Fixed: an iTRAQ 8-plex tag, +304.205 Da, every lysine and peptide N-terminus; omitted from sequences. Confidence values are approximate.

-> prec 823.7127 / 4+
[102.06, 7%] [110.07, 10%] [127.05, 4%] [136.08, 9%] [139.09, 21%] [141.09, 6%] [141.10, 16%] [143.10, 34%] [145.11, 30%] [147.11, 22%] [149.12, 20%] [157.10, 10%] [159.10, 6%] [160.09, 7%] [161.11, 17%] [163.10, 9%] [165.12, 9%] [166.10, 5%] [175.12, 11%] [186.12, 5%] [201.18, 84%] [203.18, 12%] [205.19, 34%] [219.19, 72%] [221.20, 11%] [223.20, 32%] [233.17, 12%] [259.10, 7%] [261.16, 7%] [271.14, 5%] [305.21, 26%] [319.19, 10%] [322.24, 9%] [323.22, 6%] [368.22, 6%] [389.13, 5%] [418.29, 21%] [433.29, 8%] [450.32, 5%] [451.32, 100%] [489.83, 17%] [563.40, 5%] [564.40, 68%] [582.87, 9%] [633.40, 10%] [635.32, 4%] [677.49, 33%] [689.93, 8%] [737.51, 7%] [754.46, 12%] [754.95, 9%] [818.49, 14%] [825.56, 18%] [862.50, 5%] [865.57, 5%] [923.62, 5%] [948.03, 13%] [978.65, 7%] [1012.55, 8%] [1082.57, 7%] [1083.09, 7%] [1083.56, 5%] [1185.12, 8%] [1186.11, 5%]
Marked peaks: 102.06 E immonium, 259.10 internal SGN, 271.14 internal GNV, 305.21 cleaved tag, 389.13 internal SGDE, 433.29 b2++, 451.32 y1, 489.83 b3++, 564.40 y2, 582.87 b4++, 633.40 b5++, 677.49 y3, 689.93 b6++, 737.51 b1, 754.46 b7++, 818.49 b8++, 865.57 b2, 923.62 y5, 948.03 b11++, 978.65 b3, 1012.55 b12++, 1185.12 b16++
Candidates: {"KQIWTLEQSGDESSGNVFLLK": "99%"}
PTMs: only the fixed ones
Chemical formula: C127[13C]21H239N36[15N]3O44
Error: -1.9 ppm
Matched intensity: 38%
Bond coverage: 14 of 20
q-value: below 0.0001
Species: Acanthochromis polyacanthus
Neutral mass: 3290.822 Da

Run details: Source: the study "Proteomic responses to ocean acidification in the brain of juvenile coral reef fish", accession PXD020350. Organism: Acanthochromis polyacanthus. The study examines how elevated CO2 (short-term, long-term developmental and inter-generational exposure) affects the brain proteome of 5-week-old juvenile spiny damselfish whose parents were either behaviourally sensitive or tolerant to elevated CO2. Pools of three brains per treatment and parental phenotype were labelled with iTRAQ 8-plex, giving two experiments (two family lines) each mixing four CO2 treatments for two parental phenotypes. Sample details: material: whole brain; time: juvenile, 5 weeks old; extract: protein, tryptic peptides, SCX fractionated; mixed channels: control and elevated CO2 (short-term, long-term, inter-generational) for sensitive and tolerant parental phenotypes. The proteins were cleaved with trypsin. The experiment used Q Exactive HF as its mass spectrometer.